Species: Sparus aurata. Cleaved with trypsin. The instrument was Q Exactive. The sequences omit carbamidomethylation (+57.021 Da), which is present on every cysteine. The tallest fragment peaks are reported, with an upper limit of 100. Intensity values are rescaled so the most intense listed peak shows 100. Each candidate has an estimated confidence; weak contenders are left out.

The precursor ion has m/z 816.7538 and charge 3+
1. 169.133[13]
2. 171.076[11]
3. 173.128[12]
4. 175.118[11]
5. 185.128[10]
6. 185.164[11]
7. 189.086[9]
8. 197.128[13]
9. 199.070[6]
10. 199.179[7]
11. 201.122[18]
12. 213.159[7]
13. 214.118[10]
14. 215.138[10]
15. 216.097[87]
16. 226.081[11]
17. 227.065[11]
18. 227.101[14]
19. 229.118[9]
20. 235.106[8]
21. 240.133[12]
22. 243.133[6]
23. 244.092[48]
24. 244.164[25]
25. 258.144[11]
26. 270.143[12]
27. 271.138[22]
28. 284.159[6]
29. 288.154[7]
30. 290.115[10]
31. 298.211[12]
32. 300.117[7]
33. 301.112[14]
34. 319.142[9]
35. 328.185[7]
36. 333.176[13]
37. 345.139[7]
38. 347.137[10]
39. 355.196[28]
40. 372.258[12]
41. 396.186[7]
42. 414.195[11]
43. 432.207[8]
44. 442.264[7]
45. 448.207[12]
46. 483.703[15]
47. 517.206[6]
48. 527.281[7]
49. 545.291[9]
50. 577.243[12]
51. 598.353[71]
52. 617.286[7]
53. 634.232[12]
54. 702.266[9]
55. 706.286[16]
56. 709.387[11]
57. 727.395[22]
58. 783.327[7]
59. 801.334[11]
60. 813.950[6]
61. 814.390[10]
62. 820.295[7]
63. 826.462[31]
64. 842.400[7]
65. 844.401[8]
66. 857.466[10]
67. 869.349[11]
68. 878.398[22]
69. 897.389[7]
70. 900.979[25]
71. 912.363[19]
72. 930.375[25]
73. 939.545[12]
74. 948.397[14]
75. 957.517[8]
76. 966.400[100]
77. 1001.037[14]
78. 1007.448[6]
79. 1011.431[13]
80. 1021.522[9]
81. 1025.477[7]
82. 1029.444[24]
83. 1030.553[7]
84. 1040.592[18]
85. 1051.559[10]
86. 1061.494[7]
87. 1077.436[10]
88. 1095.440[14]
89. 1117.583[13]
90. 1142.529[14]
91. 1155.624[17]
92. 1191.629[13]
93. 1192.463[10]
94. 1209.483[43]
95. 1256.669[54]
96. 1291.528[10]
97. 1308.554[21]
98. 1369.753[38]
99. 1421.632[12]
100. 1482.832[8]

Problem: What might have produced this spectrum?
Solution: SAGMTSISSGSIITDTIVEPEKPK
Confidence: 99%

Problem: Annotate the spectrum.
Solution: 244.164 [y2] | 372.258 [y3] | 598.353 [y5] | 727.395 [y6] | 826.462 [y7] | 939.545 [y8] | 1040.592 [y9] | 1155.624 [y10] | 1256.669 [y11] | 1369.753 [y12] | 1482.832 [y13] | 813.950 [y15^2+] | 857.466 [y16^2+] | 900.979 [y17^2+] | 957.517 [y18^2+] | 1001.037 [y19^2+] | 1051.559 [y20^2+] | 216.097 [b3] | 347.137 [b4] | 709.387 [y6-18] | 355.196 [y6-18^2+] | 517.206 [b6-18] | 948.397 [b11-18] | 1061.494 [b12-18] | 319.142 [a4] | 240.133 [int GSI-18] | 258.144 [int GSI] | 270.143 [int SIS-18] | 288.154 [int SIS] | 290.115 [int GMT]

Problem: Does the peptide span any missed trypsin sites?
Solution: Missed cleavages: none.

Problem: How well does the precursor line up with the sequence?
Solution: The error is -2.8 ppm, given a calculated m/z of 816.7561.

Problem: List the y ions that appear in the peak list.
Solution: y2, y3, y5, y6, y7, y8, y9, y10, y11, y12, y13, y15, y16, y17, y18, y19 and y20.